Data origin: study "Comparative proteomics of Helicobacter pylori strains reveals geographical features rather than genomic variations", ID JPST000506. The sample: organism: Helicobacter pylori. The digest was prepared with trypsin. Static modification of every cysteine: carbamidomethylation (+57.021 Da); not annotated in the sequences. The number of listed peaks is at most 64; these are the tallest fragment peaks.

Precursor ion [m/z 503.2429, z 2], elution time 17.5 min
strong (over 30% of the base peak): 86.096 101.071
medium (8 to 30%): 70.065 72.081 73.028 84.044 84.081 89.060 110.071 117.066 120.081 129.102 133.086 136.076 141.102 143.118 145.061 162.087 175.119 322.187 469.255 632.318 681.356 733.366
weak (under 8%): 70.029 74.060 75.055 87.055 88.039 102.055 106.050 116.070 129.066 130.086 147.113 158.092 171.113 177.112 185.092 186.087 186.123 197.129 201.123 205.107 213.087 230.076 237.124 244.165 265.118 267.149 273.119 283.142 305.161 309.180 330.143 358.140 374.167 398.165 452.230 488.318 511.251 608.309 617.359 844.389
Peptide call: SGQTYFFR, 99%
Calculated monoisotopic mass: 1004.4716 Da; Cleavages seen: 6 of 7; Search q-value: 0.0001
Ions assigned: Imm-Q 101.071, Imm-F 120.081, y5 733.366, b2 145.061, y4 632.318, Imm-Q-NH3 84.044, y3 469.255, y1 175.119, a2 117.066, y2 322.187, Imm-Y 136.076, b3 273.119, y1-NH3 158.092, y2-NH3 305.161, Imm-T 74.060, y3-NH3 452.230, b4 374.167